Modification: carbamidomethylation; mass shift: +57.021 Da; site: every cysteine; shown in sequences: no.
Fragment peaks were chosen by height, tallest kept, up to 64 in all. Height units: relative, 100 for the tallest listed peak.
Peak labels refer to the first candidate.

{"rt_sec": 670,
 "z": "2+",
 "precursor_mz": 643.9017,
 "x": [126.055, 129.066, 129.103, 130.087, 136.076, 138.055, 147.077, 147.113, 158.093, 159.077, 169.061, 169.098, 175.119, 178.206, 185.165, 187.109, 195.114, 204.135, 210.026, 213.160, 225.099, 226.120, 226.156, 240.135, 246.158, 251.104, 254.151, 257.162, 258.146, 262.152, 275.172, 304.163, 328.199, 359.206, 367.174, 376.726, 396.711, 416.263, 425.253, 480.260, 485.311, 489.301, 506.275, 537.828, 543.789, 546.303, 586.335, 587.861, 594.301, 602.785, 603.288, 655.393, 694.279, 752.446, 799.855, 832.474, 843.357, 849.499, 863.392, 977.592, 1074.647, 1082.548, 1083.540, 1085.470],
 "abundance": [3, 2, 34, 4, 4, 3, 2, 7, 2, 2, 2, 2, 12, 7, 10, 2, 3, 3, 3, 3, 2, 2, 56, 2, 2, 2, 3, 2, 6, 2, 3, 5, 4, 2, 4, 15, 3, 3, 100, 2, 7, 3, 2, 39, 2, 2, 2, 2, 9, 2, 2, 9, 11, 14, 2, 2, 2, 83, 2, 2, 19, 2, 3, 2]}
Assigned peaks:
mz,ion
158.093,y1-NH3
169.098,internal PA
175.119,y1
185.165,a2
195.114,internal PP
213.160,b2
226.156,internal PK
262.152,y2
328.199,y6++
359.206,y3
376.726,y7++
425.253,y8++
489.301,y9++
537.828,y10++
655.393,y6
752.446,y7
832.474,y8-NH3
849.499,y8
977.592,y9
1074.647,y10
Leading candidate: LVPKPPPAKPSR (very high, 99%)
Calculated mass: 1285.7870 Da; Precursor mass error: +1.4 ppm; Bonds covered: 8 of 11; From protein: Histone-lysine N-methyltransferase SETD5 (SETD5, Q9C0A6); Location: 601-612; Protein's organism: Homo sapiens; Measured neutral mass: 1285.789 Da

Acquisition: Sample organism: Homo sapiens. The study asks how SETD5 drives stemness of colorectal cancer cells and whether it mediates OGT-catalyzed O-GlcNAcylation of RNA polymerase II. For mass spectrometry, Flag-tagged SETD5 was expressed in HEK293T cells together with OGT under OGA inhibitor (Thiamet-G) treatment, immunoprecipitated, and gel-digested to map its O-GlcNAcylation sites. Digest: trypsin. Run on Orbitrap Fusion Lumos, fragmented with HCD.